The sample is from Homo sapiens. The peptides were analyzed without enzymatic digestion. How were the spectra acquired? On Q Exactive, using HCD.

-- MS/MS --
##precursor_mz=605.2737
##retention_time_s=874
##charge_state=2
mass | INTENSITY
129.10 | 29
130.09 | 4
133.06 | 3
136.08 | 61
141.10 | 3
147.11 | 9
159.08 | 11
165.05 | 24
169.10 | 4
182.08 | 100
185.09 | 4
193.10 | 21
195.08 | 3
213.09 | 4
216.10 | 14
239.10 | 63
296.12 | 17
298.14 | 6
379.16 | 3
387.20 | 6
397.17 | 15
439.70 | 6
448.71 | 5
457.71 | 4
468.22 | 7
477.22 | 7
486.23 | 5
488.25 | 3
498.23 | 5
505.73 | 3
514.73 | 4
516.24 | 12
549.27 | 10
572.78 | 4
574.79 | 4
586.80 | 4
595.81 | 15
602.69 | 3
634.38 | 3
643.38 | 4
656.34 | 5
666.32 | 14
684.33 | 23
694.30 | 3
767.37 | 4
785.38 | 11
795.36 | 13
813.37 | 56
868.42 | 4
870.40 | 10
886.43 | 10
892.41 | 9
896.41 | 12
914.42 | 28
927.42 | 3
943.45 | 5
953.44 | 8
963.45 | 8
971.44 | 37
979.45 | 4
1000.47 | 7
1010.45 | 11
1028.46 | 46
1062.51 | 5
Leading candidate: ETREPAETGGY (confident)
Modifications: none
Theoretical neutral mass: 1208.5309 Da
Error: +1.6 ppm
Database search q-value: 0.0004
Source protein: Zinc finger protein 428 (ZNF428, Q96B54)
Residues: 3-13
Observed mass: 1208.533 Da
Fragment assignments: 182.08: y1, 239.10: y2, 296.12: y3, 397.17: y4, 694.30: y7, 979.45: y9, 387.20: b3, 516.24: b4, 684.33: b6, 813.37: b7, 914.42: b8, 457.71: b8++, 971.44: b9, 486.23: b9++, 1028.46: b10, 514.73: b10++, 379.16: y4-H2O, 213.09: b2-H2O, 498.23: b4-H2O, 298.14: b5-H2O++, 666.32: b6-H2O, 795.36: b7-H2O, 896.41: b8-H2O, 448.71: b8-H2O++, 953.44: b9-H2O, 477.22: b9-H2O++, 1010.45: b10-H2O, 505.73: b10-H2O++, 488.25: a4, 656.34: a6, 785.38: a7, 886.43: a8, 943.45: a9, 1000.47: a10, 141.10: internal PA-CO, 159.08: internal TG, 169.10: internal PA, 216.10: internal TGG, 136.08: imm(Y)